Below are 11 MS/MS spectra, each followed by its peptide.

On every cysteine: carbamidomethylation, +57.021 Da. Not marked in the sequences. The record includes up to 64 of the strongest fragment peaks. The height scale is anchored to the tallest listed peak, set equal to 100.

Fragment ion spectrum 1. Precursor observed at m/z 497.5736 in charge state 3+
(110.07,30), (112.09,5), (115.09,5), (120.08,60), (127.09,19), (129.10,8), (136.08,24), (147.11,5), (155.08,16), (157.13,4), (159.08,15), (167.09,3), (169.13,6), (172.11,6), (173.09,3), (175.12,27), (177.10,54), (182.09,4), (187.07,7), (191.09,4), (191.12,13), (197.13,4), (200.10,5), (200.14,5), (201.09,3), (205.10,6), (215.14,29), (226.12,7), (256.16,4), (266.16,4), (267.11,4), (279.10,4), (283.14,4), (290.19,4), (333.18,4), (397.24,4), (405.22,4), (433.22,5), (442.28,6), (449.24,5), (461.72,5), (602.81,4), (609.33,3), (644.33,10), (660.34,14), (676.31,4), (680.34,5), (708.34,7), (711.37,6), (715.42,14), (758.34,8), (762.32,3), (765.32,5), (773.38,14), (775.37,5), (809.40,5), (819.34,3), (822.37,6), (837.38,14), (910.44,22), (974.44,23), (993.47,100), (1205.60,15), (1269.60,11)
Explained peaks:
m/z 175.12: y(1) +R
m/z 708.34: y(6)
m/z 837.38: y(7) +E
m/z 974.44: y(8) +H
m/z 205.10: b(2) +GF
m/z 442.28: y(4)-CH4SO
m/z 644.33: y(6)-CH4SO
m/z 773.38: y(7)-CH4SO
m/z 910.44: y(8)-CH4SO
m/z 1269.60: y(11)-NH3
m/z 177.10: a(2)
m/z 110.07: imm. H
m/z 112.09: imm. R-NH3
m/z 120.08: imm. F
ID: GFQAIHESDM(+15.99)ALR
Certainty: fairly confident
Mods: oxidation on M10
Calculated monoisotopic mass: 1489.6984 Da
Explained intensity: 39%
Protein match: Glutamine synthetase (glnA3, A0ABY3Z7X3)
Protein positions: 56-68
Measured neutral mass: 1489.699 Da

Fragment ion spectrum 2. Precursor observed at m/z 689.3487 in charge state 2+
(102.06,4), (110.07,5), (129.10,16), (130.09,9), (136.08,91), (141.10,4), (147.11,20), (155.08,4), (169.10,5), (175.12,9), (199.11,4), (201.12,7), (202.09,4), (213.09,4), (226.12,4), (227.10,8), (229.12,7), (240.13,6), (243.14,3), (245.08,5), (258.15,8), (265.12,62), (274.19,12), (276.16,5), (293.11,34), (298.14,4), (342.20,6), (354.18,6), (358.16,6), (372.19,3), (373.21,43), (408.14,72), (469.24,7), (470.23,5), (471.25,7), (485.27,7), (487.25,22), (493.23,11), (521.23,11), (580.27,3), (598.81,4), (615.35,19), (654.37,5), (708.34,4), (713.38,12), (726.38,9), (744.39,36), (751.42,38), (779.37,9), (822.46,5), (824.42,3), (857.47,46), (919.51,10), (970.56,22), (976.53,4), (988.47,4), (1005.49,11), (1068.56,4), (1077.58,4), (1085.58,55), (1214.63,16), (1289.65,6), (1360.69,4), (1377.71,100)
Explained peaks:
m/z 147.11: y(1) +K
m/z 276.16: y(2) +E
m/z 373.21: y(3) +P
m/z 487.25: y(4) +N
m/z 615.35: y(5) +K
m/z 744.39: y(6) +E
m/z 857.47: y(7) +L
m/z 970.56: y(8) +L
m/z 1085.58: y(9) +D
m/z 1214.63: y(10) +E
m/z 293.11: b(2) +YE
m/z 408.14: b(3) +D
m/z 521.23: b(4) +L
m/z 1005.49: b(8)
m/z 129.10: y(1)-H2O
m/z 130.09: y(1)-NH3
m/z 258.15: y(2)-H2O
m/z 469.24: y(4)-H2O
m/z 470.23: y(4)-NH3
m/z 726.38: y(6)-H2O
m/z 1068.56: y(9)-NH3
m/z 598.81: y(10)-H2O++
m/z 988.47: b(8)-NH3
m/z 265.12: a(2)
m/z 493.23: a(4)
m/z 199.11: int. PE-CO
m/z 201.12: int. DL-CO
m/z 227.10: int. PE
m/z 229.12: int. DL
m/z 245.08: int. ED
m/z 342.20: int. DLL
m/z 354.18: int. EKN-H2O
m/z 358.16: int. EDL
m/z 372.19: int. EKN
m/z 471.25: int. EDLL
m/z 485.27: int. LEKN
m/z 102.06: imm. E
m/z 136.08: imm. Y
ID: YEDLLEKNPEK
Certainty: confident
Mods: none
Calculated monoisotopic mass: 1376.6824 Da
Explained intensity: 72%
Protein match: Large ribosomal subunit protein uL13 (rplM, A0ABY3Z3T1)
Protein positions: 89-99
Measured neutral mass: 1376.683 Da

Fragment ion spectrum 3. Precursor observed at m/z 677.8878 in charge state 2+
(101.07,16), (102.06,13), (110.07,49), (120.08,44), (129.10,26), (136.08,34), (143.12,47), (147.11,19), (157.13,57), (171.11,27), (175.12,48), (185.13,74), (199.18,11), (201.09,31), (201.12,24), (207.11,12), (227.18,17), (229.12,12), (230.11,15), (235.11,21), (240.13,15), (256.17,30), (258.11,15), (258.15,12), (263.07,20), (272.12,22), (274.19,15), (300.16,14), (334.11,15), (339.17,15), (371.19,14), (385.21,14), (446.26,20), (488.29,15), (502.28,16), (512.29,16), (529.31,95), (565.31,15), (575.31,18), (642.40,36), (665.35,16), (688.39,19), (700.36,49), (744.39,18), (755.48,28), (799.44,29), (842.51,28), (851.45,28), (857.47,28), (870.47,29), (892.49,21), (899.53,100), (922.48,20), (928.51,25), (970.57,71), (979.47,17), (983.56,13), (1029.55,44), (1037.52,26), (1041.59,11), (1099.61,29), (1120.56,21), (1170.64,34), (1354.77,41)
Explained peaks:
m/z 175.12: y(1) +R
m/z 274.19: y(2) +V
m/z 529.31: y(5) +PGT
m/z 642.40: y(6) +L
m/z 755.48: y(7) +L
m/z 842.51: y(8) +S
m/z 899.53: y(9) +G
m/z 970.57: y(10) +A
m/z 1099.61: y(11) +E
m/z 1170.64: y(12) +A
m/z 185.13: b(2) +AL
m/z 256.17: b(3) +A
m/z 385.21: b(4) +E
m/z 512.29: y(5)-NH3
m/z 157.13: a(2)
m/z 1354.77: precursor
m/z 240.13: int. GSL-H2O
m/z 258.11: int. EAG
m/z 258.15: int. GSL
m/z 272.12: int. AEA
m/z 102.06: imm. E
ID: ALAEAGSLLPGTVR
Certainty: confident
Mods: none
Calculated monoisotopic mass: 1353.7616 Da
Explained intensity: 45%
Protein match: 4-chlorobenzoyl coenzyme A dehalogenase-2 (fcbB2, A0ABY3Z9E0)
Protein positions: 38-51
Measured neutral mass: 1353.761 Da

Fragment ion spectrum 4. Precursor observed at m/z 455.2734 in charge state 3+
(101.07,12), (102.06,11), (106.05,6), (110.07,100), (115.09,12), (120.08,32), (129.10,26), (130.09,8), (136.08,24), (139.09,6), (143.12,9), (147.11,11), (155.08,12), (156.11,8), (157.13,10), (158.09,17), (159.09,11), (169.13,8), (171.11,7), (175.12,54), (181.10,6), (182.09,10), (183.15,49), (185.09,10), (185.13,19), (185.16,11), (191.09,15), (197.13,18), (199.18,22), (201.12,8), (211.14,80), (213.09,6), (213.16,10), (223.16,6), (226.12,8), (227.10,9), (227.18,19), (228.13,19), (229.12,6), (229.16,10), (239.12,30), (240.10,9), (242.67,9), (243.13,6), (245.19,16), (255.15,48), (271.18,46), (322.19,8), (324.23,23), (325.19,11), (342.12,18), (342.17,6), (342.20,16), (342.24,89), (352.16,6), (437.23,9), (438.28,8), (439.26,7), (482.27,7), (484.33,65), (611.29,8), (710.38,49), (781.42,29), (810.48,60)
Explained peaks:
m/z 175.12: y(1) +R
m/z 484.33: y(4) +PVI
m/z 242.67: y(4)++
m/z 482.27: b(4)
m/z 710.38: b(6) +LD
m/z 781.42: b(7) +A
m/z 158.09: y(1)-NH3
m/z 271.18: y(2)-NH3
m/z 352.16: b(3)-NH3
m/z 324.23: int. PLL
m/z 342.20: int. LLD
ID: DRPLLDAVPVIR
Certainty: fairly confident
Mods: none
Calculated monoisotopic mass: 1362.7983 Da
Explained intensity: 25%
Protein match: Lipid kinase BmrU (bmrU, A0ABY3YV39)
Protein positions: 108-119
Measured neutral mass: 1362.798 Da

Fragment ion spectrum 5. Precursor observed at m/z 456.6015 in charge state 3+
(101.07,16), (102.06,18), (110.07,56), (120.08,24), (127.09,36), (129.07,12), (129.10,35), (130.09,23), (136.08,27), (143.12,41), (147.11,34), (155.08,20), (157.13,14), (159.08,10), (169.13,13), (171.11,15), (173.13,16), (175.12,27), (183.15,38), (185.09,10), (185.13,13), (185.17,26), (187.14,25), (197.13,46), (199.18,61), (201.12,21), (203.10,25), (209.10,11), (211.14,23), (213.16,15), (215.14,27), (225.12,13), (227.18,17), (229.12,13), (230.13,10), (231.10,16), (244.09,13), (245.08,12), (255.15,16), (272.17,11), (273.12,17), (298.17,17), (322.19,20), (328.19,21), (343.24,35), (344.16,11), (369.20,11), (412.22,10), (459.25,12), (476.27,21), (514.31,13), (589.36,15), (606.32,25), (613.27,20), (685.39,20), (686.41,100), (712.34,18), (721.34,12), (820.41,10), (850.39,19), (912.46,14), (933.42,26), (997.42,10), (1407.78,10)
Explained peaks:
m/z 147.11: y(1) +K
m/z 343.24: y(3) +PV
m/z 685.39: y(7)
m/z 185.13: b(2) +IA
m/z 129.10: y(1)-H2O
m/z 130.09: y(1)-NH3
m/z 157.13: a(2)
m/z 101.07: imm. Q
ID: IASGQLLGADVPVK
Certainty: fairly confident
Mods: none
Calculated monoisotopic mass: 1366.7820 Da
Explained intensity: 14%
Protein match: Malate dehydrogenase (mdh1, A0ABY3Z0G5)
Protein positions: 25-38
Measured neutral mass: 1366.783 Da

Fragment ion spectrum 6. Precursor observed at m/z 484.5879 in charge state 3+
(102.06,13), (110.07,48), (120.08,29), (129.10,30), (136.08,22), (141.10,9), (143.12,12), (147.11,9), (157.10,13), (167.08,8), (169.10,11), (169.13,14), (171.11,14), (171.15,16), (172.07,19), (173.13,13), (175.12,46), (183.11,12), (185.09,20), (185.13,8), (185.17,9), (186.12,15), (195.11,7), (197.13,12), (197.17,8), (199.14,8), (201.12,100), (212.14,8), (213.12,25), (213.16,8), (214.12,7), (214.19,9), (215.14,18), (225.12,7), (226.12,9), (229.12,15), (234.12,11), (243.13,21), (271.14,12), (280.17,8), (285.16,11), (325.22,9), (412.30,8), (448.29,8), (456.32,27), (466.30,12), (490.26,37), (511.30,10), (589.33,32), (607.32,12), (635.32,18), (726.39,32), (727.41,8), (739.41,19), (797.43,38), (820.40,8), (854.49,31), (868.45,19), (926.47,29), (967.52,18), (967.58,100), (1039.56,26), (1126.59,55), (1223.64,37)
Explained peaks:
m/z 175.12: y(1) +R
m/z 490.26: y(4) +SVE
m/z 589.33: y(5) +V
m/z 726.39: y(6) +H
m/z 797.43: y(7) +A
m/z 926.47: y(8) +E
m/z 1039.56: y(9) +L
m/z 1126.59: y(10) +S
m/z 1223.64: y(11) +P
m/z 229.12: b(2) +DL
m/z 201.12: a(2)
m/z 635.32: int. PSLEAH
m/z 102.06: imm. E
m/z 110.07: imm. H
ID: DLPSLEAHVSVER
Certainty: confident
Mods: none
Calculated monoisotopic mass: 1450.7416 Da
Explained intensity: 41%
Protein match: DNA-directed RNA polymerase subunit beta' (rpoC, A0ABY3Z3N9)
Protein positions: 147-159
Measured neutral mass: 1450.742 Da

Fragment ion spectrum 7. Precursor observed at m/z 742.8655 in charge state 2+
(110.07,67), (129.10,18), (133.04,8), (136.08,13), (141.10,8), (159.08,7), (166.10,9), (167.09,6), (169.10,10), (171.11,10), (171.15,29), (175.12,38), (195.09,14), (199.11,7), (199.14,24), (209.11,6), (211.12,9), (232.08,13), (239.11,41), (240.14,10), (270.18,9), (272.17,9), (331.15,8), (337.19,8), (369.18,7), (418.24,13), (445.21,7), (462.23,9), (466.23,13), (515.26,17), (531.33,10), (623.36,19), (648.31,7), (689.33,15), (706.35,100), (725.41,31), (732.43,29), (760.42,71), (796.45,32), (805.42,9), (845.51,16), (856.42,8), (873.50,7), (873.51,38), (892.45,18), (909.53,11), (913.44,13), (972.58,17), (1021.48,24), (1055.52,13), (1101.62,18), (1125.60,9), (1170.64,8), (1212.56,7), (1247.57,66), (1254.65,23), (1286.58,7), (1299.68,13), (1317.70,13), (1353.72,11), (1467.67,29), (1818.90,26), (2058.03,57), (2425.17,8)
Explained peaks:
m/z 462.23: y(4)
m/z 706.35: y(6) +PF
m/z 805.42: y(7) +V
m/z 892.45: y(8) +S
m/z 1055.52: y(9) +Y
m/z 1286.58: y(11) +AC
m/z 199.14: b(2) +VV
m/z 270.18: b(3) +A
m/z 129.10: y(1)-H2O
m/z 445.21: y(4)-NH3
m/z 689.33: y(6)-NH3
m/z 171.15: a(2)
m/z 133.04: imm. C(cam)
m/z 136.08: imm. Y
ID: VVACYSVPFNNSK
Certainty: confident
Mods: only the fixed ones
Calculated monoisotopic mass: 1483.7129 Da
Explained intensity: 23%
Protein match: Copper/zinc superoxide dismutase (SODC) (SRIMR7_28495, A0ABY3Z7G5)
Protein positions: 230-242
Measured neutral mass: 1483.716 Da

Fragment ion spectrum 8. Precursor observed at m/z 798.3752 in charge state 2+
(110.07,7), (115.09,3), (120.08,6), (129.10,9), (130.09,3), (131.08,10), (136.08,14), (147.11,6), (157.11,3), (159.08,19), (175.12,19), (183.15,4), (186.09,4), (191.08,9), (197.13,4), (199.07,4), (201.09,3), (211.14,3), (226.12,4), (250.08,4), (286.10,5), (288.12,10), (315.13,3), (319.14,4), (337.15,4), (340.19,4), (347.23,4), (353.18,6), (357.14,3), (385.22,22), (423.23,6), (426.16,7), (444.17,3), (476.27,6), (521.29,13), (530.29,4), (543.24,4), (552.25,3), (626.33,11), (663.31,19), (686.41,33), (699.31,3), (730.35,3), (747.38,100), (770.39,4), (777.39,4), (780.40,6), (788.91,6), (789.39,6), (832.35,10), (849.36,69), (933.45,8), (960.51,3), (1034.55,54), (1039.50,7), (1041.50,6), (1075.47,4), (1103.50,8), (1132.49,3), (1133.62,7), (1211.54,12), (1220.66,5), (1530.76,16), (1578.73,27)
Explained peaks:
m/z 175.12: y(1) +R
m/z 521.29: y(5)
m/z 747.38: y(7) +PE
m/z 933.45: y(9) +AD
m/z 1211.54: y(11) +YD
m/z 385.22: b(3) +RLD
m/z 663.31: b(5) +YD
m/z 1075.47: b(9)
m/z 1132.49: b(10) +G
m/z 157.11: y(1)-H2O
m/z 730.35: y(7)-NH3
m/z 832.35: b(7)-NH3
m/z 120.08: imm. F
m/z 136.08: imm. Y
ID: RLDYDADPEGFAAR
Certainty: fairly confident
Mods: none
Calculated monoisotopic mass: 1594.7376 Da
Explained intensity: 34%
Protein match: Mg-protoporphyrin IX chelatase (bchI, A0ABY3Z9N5)
Protein positions: 218-231
Measured neutral mass: 1594.736 Da

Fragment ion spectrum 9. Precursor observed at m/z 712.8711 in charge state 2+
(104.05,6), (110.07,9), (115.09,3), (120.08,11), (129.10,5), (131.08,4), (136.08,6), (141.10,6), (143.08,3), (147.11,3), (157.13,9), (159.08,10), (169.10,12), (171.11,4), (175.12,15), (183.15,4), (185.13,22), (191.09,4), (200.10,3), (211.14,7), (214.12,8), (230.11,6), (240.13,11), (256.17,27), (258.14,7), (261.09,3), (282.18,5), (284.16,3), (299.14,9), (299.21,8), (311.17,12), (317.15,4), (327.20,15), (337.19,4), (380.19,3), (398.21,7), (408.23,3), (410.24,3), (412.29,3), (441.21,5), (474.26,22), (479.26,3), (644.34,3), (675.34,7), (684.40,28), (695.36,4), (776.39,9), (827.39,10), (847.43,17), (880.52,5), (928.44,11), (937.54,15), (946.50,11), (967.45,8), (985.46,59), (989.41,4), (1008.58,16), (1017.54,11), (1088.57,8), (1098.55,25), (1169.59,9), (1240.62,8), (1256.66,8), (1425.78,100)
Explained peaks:
m/z 175.12: y(1) +R
m/z 827.39: y(7)
m/z 928.44: y(8) +T
m/z 985.46: y(9) +G
m/z 1098.55: y(10) +L
m/z 1169.59: y(11) +A
m/z 1240.62: y(12) +A
m/z 185.13: b(2) +LA
m/z 256.17: b(3) +A
m/z 327.20: b(4) +A
m/z 967.45: y(9)-H2O
m/z 157.13: a(2)
m/z 299.21: a(4)
m/z 214.12: int. AAA
m/z 136.08: imm. Y
ID: LAAALGTDSSSLYR
Certainty: confident
Mods: none
Calculated monoisotopic mass: 1423.7307 Da
Explained intensity: 34%
Protein match: Tetracycline repressor protein class H (tetR11, A0ABY3ZER4)
Protein positions: 33-46
Measured neutral mass: 1423.728 Da

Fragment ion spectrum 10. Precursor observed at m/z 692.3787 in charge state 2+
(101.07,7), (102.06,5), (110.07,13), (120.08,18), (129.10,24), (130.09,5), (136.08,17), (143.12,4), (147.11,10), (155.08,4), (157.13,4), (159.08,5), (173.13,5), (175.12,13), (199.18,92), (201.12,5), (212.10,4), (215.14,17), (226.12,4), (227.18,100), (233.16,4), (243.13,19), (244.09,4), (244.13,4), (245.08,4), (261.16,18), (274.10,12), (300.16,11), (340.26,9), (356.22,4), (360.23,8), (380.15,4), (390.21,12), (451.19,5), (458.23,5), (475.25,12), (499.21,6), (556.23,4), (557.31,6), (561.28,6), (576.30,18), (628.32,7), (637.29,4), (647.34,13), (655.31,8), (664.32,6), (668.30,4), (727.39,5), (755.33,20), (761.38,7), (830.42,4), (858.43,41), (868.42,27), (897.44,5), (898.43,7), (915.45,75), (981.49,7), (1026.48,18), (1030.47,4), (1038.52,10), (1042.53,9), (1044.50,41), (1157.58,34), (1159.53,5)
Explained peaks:
m/z 147.11: y(1) +K
m/z 261.16: y(2) +N
m/z 360.23: y(3) +V
m/z 475.25: y(4) +D
m/z 576.30: y(5) +T
m/z 647.34: y(6) +A
m/z 761.38: y(7) +N
m/z 858.43: y(8) +P
m/z 915.45: y(9) +G
m/z 458.23: y(9)++
m/z 1044.50: y(10) +E
m/z 1157.58: y(11) +L
m/z 227.18: b(2) +LL
m/z 340.26: b(3) +L
m/z 129.10: y(1)-H2O
m/z 130.09: y(1)-NH3
m/z 244.13: y(2)-NH3
m/z 897.44: y(9)-H2O
m/z 898.43: y(9)-NH3
m/z 1026.48: y(10)-H2O
m/z 199.18: a(2)
m/z 155.08: int. GP
m/z 212.10: int. PN
m/z 215.14: int. LE-CO
m/z 243.13: int. LE
m/z 300.16: int. LEG
m/z 356.22: int. LLE
m/z 499.21: int. PNATD
m/z 102.06: imm. E
ID: LLLEGPNATDVNK
Certainty: confident
Mods: none
Calculated monoisotopic mass: 1382.7405 Da
Explained intensity: 69%
Protein match: ESX-1 secretion system protein eccB1 (eccB1, A0ABY3YZ22)
Protein positions: 325-337
Measured neutral mass: 1382.743 Da

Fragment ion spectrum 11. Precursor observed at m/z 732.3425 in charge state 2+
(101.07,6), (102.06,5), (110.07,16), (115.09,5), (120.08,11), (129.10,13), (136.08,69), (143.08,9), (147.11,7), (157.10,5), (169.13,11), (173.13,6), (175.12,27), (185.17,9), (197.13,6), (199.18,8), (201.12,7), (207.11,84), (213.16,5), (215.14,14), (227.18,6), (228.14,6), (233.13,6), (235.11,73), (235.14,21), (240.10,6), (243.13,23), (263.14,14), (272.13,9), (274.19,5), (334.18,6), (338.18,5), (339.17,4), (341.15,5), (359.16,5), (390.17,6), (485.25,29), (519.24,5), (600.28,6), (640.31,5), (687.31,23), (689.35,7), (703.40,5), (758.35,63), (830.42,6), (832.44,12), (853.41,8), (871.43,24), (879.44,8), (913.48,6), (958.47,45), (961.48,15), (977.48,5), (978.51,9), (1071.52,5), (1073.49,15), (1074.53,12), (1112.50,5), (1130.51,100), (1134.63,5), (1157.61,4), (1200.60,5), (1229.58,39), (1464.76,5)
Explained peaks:
m/z 175.12: y(1) +R
m/z 338.18: y(2) +Y
m/z 485.25: y(3) +F
m/z 600.28: y(4) +D
m/z 687.31: y(5) +S
m/z 758.35: y(6) +A
m/z 871.43: y(7) +I
m/z 958.47: y(8) +S
m/z 1073.49: y(9) +D
m/z 1130.51: y(10) +G
m/z 1229.58: y(11) +V
m/z 235.11: b(2) +AY
m/z 334.18: b(3) +V
m/z 1112.50: y(10)-H2O
m/z 207.11: a(2)
m/z 129.10: int. VG-CO
m/z 157.10: int. VG
m/z 173.13: int. SI-CO
m/z 201.12: int. SI
m/z 235.14: int. YV-CO
m/z 263.14: int. YV
m/z 272.13: int. VGD
m/z 359.16: int. VGDS
m/z 120.08: imm. F
m/z 136.08: imm. Y
ID: AYVGDSIASDFYR
Certainty: confident
Mods: none
Calculated monoisotopic mass: 1462.6729 Da
Explained intensity: 71%
Protein match: Ferritin-like domain-containing protein (SRIMR7_13695, A0ABY3Z0C8)
Protein positions: 127-139
Measured neutral mass: 1462.670 Da

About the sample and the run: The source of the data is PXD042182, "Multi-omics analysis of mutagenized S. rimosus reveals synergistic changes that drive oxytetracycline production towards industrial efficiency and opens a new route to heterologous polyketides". The sample derives from Streptomyces rimosus subsp. rimosus. Enzymatic digestion was performed using trypsin. These spectra were measured on Q Exactive HF. Peaks come from MaxQuant's processed lists, in which most multiply charged fragments are given as 1+.